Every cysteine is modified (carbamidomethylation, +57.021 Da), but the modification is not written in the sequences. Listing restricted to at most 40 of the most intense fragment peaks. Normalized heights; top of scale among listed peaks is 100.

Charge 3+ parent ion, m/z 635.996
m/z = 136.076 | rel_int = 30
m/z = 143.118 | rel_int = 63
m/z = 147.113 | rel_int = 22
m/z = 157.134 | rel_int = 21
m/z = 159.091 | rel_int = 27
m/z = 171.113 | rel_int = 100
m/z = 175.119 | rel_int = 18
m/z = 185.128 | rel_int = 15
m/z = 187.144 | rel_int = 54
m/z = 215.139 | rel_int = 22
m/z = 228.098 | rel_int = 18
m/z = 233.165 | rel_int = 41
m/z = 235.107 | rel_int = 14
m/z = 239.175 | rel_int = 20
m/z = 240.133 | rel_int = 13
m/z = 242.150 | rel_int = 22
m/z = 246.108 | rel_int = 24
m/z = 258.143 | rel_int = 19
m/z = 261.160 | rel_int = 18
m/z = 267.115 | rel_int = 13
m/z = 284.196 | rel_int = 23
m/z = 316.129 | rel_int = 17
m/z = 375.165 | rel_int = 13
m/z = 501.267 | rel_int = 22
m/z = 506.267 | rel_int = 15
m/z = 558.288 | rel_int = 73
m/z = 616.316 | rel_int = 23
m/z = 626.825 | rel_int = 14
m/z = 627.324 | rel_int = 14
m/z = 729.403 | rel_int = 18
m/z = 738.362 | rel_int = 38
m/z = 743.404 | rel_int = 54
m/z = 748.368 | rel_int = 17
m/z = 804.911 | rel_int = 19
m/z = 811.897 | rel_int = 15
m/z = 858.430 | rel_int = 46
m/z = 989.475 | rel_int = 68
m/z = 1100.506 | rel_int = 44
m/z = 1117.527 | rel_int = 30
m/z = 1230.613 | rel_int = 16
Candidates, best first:
1) VALFSGTLQMDGKGPQEK (99%)
Matched intensity: 76%
Residues the ladder does not order: V1-A2, S5-T7, G12-K13, P15-E17
Marked peaks: 147.113 -> y1, 501.267 -> y4, 558.288 -> y5, 743.404 -> y7, 858.430 -> y8, 989.475 -> y9, 1117.527 -> y10, 1230.613 -> y11, 738.362 -> y14++, 811.897 -> y15++, 171.113 -> b2, 284.196 -> b3, 258.143 -> y2-H2O, 1100.506 -> y10-NH3, 143.118 -> a2, 157.134 -> int AL-CO, 185.128 -> int AL, 187.144 -> int TL-CO, 215.139 -> int TL, 228.098 -> int SGT-H2O, 233.165 -> int LF-CO, 235.107 -> int FS, 242.150 -> int LQ, 246.108 -> int SGT, 261.160 -> int LF

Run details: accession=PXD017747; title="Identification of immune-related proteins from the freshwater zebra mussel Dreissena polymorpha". Material from Dreissena polymorpha was analysed. The protease used was trypsin. The experiment used Q Exactive HF as its mass spectrometer.